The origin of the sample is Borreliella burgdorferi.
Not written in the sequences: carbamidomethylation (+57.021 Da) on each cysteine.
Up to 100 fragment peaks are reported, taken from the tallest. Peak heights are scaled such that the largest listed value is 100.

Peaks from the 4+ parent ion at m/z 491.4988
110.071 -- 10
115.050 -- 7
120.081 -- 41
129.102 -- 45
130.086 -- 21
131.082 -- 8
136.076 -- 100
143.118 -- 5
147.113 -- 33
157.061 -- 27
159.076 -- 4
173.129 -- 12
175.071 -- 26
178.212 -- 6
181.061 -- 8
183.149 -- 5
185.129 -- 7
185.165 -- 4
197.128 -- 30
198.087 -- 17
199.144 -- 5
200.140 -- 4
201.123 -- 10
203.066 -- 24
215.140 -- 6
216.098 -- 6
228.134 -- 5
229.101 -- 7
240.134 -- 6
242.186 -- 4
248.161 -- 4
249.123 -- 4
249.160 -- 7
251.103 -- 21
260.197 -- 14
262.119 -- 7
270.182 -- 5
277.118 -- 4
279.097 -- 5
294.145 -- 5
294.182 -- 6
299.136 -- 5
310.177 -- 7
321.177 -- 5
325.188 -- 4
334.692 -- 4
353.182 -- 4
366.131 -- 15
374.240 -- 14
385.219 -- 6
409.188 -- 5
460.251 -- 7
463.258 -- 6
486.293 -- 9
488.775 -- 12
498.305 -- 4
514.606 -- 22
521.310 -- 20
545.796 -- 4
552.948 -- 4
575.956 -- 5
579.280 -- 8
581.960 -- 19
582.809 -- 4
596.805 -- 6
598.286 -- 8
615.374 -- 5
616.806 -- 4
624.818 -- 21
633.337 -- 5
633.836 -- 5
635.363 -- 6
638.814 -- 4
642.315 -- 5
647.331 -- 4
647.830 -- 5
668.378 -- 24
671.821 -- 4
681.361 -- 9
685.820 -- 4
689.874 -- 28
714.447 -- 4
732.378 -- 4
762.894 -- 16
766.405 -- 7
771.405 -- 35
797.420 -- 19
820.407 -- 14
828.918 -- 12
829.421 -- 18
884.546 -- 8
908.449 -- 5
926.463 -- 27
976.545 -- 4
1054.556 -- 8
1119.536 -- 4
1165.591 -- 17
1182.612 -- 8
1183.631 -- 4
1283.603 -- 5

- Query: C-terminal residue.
  Lysine [K].

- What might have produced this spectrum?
  (ac)-ISDYLM(ox)QKEEFFNIK (prob. 90%)

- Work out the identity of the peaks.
  y(1) = 147.11; y(2) = 260.20; y(3) = 374.24; y(4) = 521.31; y(5) = 668.38; y(5)++ = 334.69; y(6) = 797.42; y(7) = 926.46; y(8) = 1054.56; y(9) = 1182.61; y(1)-H2O = 129.10; y(1)-NH3 = 130.09; y(2)-H2O = 242.19; y(7)-H2O = 908.45; y(9)-NH3 = 1165.59; y(9)-H2O++ = 582.81; a(2) = 215.14; internal SDY = 366.13; internal FFN = 409.19; F immonium = 120.08; Y immonium = 136.08; y(9) isotope = 1183.63

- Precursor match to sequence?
  Theory gives m/z 491.4934; the error is then +11.0 ppm.

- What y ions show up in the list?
  y1, y2, y3, y4, y5, y6, y7, y8 and y9.

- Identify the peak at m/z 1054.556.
  The signal at m/z 1054.556 is annotated y(8): the last 8 residues (KEEFFNIK), charge 1+.

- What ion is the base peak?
  m/z 136.076 is assigned as Y immonium, that is, the immonium ion of tyrosine.